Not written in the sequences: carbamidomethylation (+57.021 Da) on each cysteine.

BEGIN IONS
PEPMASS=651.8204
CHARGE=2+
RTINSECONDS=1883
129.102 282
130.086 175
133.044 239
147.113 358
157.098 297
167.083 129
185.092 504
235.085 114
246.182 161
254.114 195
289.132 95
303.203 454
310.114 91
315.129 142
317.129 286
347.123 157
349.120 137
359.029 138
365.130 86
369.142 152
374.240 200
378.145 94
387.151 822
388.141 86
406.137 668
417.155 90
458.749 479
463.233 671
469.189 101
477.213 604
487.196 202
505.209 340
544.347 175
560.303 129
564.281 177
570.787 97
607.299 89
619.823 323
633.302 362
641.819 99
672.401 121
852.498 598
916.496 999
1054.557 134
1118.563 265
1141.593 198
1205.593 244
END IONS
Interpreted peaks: 147.113 y1, 374.240 y4, 544.347 y6, 672.401 y7, 916.496 y9, 458.749 y9 2+, 1118.563 y11, 1205.593 y12, 185.092 b2, 387.151 b4, 129.102 y1-H2O, 130.086 y1-NH3, 852.498 y9-CH4SO, 1054.557 y11-CH4SO, 1141.593 y12-CH4SO, 167.083 b2-H2O, 254.114 b3-H2O, 369.142 b4-H2O, 157.098 a2, 619.823 precursor-CH4SO 2+
Proposed sequence: PSSDPM[+15.9949]QGIGGIK
Probability: 0.98
Molecular formula: C54H91N15O20S
Calculated monoisotopic mass: 1301.6286 Da
Precursor error: -1.8 ppm
Explained intensity: 53%
Bond coverage: 7 of 12
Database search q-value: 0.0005
Protein's organism: Aspergillus oryzae

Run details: The study's record names Lathyrus oleraceus and Aspergillus oryzae RIB40. Recorded for this sample: material: aqueous extract of colonized pea; time: 7 days; medium: whole yellow pea (solid-state fermentation). Protein digestion was performed with trypsin. MS/MS acquired on Orbitrap Exploris 480.